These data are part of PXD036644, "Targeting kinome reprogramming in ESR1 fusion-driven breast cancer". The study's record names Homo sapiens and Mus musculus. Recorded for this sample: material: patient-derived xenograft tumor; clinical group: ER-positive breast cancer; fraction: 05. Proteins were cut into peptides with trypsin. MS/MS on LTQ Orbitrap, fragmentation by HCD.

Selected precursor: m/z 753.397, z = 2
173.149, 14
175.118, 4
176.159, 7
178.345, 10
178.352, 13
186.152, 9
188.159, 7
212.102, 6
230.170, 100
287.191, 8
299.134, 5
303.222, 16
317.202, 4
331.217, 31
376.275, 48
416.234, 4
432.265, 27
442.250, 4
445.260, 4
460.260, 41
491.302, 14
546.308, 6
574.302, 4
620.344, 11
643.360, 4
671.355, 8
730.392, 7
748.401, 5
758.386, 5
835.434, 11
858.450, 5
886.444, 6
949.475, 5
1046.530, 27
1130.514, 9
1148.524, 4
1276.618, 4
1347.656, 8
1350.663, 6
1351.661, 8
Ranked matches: {"(tmt)-TEPNSQEDK(tmt)": "99%"}
Modified residues: a TMT 6/10/11-plex tag on the N-terminus and a TMT 6/10/11-plex tag on K9
Explained intensity: 76%
Protein: LIM and calponin homology domains-containing protein 1 (LIMCH1, Q9UPQ0)
Residues: 633-641
Organism: Homo sapiens
Fragment ions: 230.170: cleaved tag; 376.275: y_1; 460.260: b_2; 331.217: b_1; 1046.530: y_7; 432.265: a_2; 303.222: a_1; 491.302: y_2; 835.434: y_5; 620.344: y_3; 1130.514: b_8; 671.355: b_4; 730.392: y_4-H2O; 212.102: internal PN; 886.444: b_6; 858.450: a_6; 748.401: y_4; 949.475: y_6; 299.134: internal PNS; 758.386: b_5; 442.250: b_2-H2O; 643.360: a_4